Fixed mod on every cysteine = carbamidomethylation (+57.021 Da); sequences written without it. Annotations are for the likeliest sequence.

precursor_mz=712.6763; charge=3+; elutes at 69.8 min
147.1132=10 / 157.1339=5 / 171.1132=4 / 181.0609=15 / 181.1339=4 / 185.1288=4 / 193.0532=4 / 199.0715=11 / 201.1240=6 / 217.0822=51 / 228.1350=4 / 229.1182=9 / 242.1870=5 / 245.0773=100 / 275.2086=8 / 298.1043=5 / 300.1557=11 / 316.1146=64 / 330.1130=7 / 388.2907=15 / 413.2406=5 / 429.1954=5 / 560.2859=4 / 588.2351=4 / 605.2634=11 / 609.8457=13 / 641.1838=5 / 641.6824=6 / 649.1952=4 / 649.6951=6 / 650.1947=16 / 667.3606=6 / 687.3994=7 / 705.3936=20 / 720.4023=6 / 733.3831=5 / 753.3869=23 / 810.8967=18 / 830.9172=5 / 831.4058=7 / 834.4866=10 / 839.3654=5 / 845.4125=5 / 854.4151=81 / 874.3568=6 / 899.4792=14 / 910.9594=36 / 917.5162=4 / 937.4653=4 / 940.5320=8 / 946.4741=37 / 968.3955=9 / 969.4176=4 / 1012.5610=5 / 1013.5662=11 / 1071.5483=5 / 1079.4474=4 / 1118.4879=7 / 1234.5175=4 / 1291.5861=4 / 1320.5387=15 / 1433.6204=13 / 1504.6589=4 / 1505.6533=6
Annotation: 147.1132 -> y1; 157.1339 -> internal AL-CO; 185.1288 -> internal AL; 201.1240 -> internal LS; 217.0822 -> a2; 229.1182 -> internal DL; 242.1870 -> internal LK; 245.0773 -> b2; 275.2086 -> y2; 298.1043 -> b3-H2O; 316.1146 -> b3; 388.2907 -> y3; 429.1954 -> b4; 609.8457 -> y10++; 667.3606 -> y11++; 687.3994 -> y6; 753.3869 -> y13++; 810.8967 -> y14++; 845.4125 -> y15-H2O++; 854.4151 -> y15++; 910.9594 -> y16++; 937.4653 -> y17-H2O++; 946.4741 -> y17++
Candidate peptides:
- DEALSDGDDLRDFPSDLKK (confidence 0.99)
Modifications: none
Elemental formula: C90H142N24O36
Intensity explained: 63%
Bond coverage: 11 of 18
Protein's organism: Homo sapiens
Neutral mass: 2135.007 Da
Stretches of unproven order: D1-E2, G7-D8, L10-F13, P14-D16

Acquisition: Sample origin: Homo sapiens. The sample: treatment: SP1 motif DNA; method: label-free; digestion: trypsin and LysC. The digestion used trypsin. Fragmentation was done with HCD.